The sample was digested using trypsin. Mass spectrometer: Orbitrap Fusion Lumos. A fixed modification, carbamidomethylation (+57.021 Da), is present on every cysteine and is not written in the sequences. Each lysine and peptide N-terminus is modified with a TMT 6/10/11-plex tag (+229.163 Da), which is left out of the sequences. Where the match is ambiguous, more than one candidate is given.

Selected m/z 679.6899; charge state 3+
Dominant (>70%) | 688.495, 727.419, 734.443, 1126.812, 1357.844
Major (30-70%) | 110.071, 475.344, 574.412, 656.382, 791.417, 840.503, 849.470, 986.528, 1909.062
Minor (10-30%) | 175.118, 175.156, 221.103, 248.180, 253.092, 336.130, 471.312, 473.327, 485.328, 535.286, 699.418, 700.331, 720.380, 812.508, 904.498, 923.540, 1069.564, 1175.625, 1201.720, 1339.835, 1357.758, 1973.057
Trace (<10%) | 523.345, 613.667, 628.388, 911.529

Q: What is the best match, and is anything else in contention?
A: M[Oxidation]LTEAIM[Oxidation]HDCVVK
Assignment confidence: 99%

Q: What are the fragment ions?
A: y_2 (475.344) | y_3 (574.412) | y_4 (734.443) | y_5 (849.470) | y_6 (986.528) | b_4 (720.380) | b_5 (791.417) | b_6 (904.498) | y_7-64 (1069.564) | b_4-64 (656.382) | b_5-64 (727.419) | b_6-64 (840.503) | imm(H) (110.071)

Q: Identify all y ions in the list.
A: y2, y3, y4, y5 and y6.